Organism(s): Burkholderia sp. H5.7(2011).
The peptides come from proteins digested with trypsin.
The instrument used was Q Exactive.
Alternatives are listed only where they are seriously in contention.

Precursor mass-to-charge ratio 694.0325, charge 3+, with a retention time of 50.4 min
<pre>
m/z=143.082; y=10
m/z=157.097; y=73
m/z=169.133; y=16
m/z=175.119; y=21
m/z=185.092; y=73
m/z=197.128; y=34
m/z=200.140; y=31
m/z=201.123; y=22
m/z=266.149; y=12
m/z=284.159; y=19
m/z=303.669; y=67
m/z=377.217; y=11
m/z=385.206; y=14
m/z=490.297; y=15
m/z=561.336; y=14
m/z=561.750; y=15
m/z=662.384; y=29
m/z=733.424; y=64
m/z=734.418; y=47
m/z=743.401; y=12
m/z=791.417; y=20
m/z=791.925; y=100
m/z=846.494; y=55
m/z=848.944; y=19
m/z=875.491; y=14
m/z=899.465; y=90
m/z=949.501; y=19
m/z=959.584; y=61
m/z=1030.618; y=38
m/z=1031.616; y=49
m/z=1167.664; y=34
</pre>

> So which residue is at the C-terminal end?
It is arginine (R).

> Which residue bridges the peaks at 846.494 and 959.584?
The step is 113.090; leucine or isoleucine (L/I) has residue mass 113.084 and matches it.

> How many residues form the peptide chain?
20 residues in total.

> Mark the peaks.
a2 at 157.10, internal PV-CO at 169.13, y1 at 175.12, b2 at 185.09, internal PV at 197.13, internal VT at 201.12, b3-H2O at 266.15, b3 at 284.16, y3 at 377.22, b4 at 385.21, y4 at 490.30, y5 at 561.34, y6 at 662.38, y7 at 733.42, y15²⁺ at 791.42, y8 at 846.49, y9 at 959.58, y10 at 1030.62, y10 M+1 at 1031.62, y11 at 1167.66

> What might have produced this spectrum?
SPVTNPDAMHALLATALTTR (0.99)